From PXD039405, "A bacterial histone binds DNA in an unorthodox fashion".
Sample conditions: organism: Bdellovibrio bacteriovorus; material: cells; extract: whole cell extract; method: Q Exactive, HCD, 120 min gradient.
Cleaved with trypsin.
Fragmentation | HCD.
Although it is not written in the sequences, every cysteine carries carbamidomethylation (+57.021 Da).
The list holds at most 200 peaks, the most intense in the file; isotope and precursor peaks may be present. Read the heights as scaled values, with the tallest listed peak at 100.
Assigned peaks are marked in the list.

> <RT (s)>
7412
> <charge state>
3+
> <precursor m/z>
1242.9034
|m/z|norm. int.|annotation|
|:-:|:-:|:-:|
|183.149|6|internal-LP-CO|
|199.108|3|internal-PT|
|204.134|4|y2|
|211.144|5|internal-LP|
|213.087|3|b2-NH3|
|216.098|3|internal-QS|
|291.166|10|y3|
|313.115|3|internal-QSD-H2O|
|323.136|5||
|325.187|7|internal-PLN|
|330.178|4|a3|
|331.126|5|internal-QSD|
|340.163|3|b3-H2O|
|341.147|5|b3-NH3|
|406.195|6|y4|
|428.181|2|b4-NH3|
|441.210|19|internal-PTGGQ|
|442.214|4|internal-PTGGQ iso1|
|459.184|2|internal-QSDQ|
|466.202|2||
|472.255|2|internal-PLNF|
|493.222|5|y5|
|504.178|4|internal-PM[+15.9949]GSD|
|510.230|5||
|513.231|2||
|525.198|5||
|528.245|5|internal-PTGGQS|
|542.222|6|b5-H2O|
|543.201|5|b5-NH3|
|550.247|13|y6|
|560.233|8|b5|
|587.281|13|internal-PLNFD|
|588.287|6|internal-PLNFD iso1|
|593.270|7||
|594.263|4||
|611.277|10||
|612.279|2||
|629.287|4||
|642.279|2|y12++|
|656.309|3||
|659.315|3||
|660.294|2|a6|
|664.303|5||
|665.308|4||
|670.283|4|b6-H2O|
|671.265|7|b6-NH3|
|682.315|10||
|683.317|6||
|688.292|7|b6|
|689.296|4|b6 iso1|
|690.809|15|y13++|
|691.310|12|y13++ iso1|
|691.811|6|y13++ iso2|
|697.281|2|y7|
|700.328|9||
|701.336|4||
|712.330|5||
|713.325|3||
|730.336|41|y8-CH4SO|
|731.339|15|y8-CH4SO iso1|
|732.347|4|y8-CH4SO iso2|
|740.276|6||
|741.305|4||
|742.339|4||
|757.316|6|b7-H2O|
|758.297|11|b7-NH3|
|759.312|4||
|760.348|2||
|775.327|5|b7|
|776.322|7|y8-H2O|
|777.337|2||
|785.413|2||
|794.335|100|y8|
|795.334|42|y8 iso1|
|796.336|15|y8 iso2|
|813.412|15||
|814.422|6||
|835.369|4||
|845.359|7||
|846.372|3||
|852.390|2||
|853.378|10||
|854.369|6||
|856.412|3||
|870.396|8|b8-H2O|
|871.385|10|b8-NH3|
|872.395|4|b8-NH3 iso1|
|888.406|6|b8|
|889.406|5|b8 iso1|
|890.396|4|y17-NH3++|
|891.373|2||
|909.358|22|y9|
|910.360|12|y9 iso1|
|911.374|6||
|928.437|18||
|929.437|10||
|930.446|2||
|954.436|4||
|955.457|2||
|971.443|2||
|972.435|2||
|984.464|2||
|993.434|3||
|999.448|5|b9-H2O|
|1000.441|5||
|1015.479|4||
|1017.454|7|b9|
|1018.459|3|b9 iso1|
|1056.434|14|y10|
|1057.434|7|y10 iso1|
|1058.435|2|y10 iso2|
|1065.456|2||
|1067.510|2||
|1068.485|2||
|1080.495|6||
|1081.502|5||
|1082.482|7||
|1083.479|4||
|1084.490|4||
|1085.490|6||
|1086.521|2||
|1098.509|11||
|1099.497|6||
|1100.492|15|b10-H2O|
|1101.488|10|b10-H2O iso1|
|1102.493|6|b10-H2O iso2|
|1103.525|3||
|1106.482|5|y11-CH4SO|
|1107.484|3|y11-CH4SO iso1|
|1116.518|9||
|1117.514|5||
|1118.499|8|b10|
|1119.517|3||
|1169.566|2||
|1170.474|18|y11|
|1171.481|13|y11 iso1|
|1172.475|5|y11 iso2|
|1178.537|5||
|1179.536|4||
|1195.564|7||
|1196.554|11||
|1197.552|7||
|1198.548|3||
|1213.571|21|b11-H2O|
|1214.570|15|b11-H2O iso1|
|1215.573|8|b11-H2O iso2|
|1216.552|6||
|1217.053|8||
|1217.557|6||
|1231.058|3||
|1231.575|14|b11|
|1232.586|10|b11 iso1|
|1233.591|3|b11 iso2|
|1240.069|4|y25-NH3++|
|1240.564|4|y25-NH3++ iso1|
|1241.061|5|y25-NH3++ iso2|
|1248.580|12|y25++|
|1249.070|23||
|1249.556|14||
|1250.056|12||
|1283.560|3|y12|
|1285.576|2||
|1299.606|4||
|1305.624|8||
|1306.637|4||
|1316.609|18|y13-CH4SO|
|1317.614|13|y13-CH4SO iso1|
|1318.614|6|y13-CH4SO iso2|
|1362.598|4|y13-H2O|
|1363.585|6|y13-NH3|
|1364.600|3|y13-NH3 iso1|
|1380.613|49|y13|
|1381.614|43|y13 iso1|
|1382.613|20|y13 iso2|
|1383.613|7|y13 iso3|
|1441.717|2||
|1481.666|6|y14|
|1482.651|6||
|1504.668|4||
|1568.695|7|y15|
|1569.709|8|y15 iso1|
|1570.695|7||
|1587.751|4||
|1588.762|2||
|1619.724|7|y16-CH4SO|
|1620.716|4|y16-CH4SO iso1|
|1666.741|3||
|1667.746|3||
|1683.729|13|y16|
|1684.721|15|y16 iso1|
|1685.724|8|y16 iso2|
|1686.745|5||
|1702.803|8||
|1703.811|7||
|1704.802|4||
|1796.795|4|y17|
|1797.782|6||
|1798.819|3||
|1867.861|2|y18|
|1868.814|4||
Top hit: QTQSDQSIETLPTGGQSTAIDSTPLNFDPM[+15.9949]GSDSGK - 99%
Modified residues: oxidation on M30
Precursor error: +0.9 ppm
Matched intensity: 66%
Bonds covered: 24 of 35
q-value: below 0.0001
Measured neutral mass: 3725.688 Da
Order taken from the database: Q1-D5, P12-T18, G35-K36